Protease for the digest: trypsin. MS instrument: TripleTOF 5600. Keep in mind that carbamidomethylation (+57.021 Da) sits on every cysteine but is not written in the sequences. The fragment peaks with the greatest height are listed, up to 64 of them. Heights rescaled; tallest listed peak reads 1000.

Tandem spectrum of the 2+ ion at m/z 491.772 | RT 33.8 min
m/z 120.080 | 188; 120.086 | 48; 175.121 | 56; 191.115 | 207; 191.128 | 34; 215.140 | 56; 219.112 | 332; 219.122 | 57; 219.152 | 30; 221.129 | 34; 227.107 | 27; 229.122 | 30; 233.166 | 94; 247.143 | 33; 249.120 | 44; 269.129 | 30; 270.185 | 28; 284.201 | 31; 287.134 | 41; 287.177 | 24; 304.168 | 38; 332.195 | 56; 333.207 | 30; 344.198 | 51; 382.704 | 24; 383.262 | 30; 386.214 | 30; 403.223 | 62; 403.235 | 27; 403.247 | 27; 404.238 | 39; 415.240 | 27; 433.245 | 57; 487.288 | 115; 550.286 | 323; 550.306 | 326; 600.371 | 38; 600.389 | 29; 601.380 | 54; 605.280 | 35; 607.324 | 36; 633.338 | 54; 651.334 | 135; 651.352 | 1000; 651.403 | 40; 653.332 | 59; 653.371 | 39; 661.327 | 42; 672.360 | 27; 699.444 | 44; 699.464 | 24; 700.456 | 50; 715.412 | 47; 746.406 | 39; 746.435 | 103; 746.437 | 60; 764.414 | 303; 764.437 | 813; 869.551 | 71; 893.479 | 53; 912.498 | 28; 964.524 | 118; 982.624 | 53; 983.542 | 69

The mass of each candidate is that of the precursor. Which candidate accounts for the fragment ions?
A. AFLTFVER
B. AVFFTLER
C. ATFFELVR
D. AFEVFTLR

Chosen: A (AFLTFVER). Ion types: b and y; matched: 9 for A, 2 for B, 2 for C and 3 for D.

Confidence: 99%
Peaks accounted for:
  120.080 immonium F
  175.121 y(1)+
  191.115 a(2)+
  215.140 int. LT
  219.112 b(2)+
  229.122 int. VE
  287.134 y(2)-NH3+
  304.168 y(2)+
  332.195 b(3)+
  386.214 y(3)-NH3+
  403.235 y(3)+
  415.240 b(4)-H2O+
  433.245 b(4)+
  550.306 y(4)+
  633.338 y(5)-H2O+
  651.352 y(5)+
  746.435 y(6)-H2O+
  764.437 y(6)+
  893.479 y(7)-H2O+